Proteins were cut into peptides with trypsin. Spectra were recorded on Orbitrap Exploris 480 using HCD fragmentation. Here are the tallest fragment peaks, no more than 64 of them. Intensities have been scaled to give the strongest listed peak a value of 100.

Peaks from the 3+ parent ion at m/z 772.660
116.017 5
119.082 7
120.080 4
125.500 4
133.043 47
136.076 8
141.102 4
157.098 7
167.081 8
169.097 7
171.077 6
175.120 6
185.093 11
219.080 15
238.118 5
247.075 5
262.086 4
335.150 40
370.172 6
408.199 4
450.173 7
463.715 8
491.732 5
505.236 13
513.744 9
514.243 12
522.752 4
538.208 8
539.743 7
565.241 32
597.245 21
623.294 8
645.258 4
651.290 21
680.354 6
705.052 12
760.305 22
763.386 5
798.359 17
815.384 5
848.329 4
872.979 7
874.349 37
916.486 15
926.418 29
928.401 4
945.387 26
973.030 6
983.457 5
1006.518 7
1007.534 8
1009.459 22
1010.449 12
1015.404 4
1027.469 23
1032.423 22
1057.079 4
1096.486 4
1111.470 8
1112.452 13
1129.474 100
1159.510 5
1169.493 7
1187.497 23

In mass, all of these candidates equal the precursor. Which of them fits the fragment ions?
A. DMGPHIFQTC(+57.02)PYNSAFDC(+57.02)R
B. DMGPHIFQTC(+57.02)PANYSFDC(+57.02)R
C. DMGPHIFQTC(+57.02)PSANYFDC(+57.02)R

Answer: C, DMGPHIFQTC(+57.02)PSANYFDC(+57.02)R.

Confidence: very high, 99%
Peak assignments:
mz,ion
1129.474,y(9)
133.043,imm(C(cam))
335.150,y(2)
874.349,y(6)
565.241,y(9)^2
926.418,b(8)
945.387,y(7)
1187.497,b(10)
1027.469,b(9)
1032.423,y(8)
1009.459,b(9)-H2O
760.305,y(5)
651.290,b(6)
597.245,y(4)
798.359,b(7)
219.080,a(2)
1112.452,y(9)-NH3
505.236,b(9)-H2O^2
514.243,b(9)^2
1010.449,b(9)-NH3
185.093,int(PS)
538.208,b(5)
463.715,b(8)^2
167.081,int(PS-H2O)
136.076,imm(Y)
1111.470,y(9)-H2O
623.294,a(6)
157.098,int(PS-CO)
450.173,y(3)
1169.493,b(10)-H2O
370.172,int(PSAN)
175.120,y(1)
247.075,b(2)
262.086,int(TC(+57.02))
645.258,y(10)^2
120.080,imm(F)
1015.404,y(8)-NH3